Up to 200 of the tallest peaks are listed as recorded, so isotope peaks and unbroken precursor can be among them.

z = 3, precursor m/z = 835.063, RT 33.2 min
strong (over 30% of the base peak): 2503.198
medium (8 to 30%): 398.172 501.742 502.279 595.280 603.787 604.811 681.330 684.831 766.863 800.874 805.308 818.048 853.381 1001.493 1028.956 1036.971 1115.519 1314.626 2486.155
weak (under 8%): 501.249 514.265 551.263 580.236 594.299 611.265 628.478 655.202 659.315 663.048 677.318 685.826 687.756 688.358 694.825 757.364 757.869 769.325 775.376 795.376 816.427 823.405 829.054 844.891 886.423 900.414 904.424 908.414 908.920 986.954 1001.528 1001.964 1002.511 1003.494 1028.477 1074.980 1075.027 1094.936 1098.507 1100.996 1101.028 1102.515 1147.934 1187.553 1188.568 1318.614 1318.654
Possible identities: {"KQDAANFQSQAQANGQQWAQQR": 0.99}
Elemental formula: C104H159N37O36; Calculated monoisotopic mass: 2502.1748 Da; Cleavages seen: 13 of 21; Protein's organism: Flavobacterium johnsoniae; Measured neutral mass: 2502.167 Da
Peak labels:
y8++	501.249
y4	502.279
b5	514.265
b11++	595.280
b6-NH3	611.265
b12++	659.315
y12-NH3++	684.831
b13-H2O++	685.826
y5	688.358
b13++	694.825
y13++	757.364
y13++ isotope	757.869
b7	775.376
y14++	800.874
y6	816.427
parent-H2O+++	829.054
b8-NH3	886.423
b17++	908.414
b17++ isotope	908.920
y17-NH3++	986.954
y8	1001.493
b19-NH3++	1028.477
b19++	1036.971
y9-NH3	1098.507
b20++	1100.996
y9	1115.519
y11	1314.626

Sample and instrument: The sample was obtained from Flavobacterium johnsoniae. For digestion, trypsin was used. The instrument was timsTOF Pro.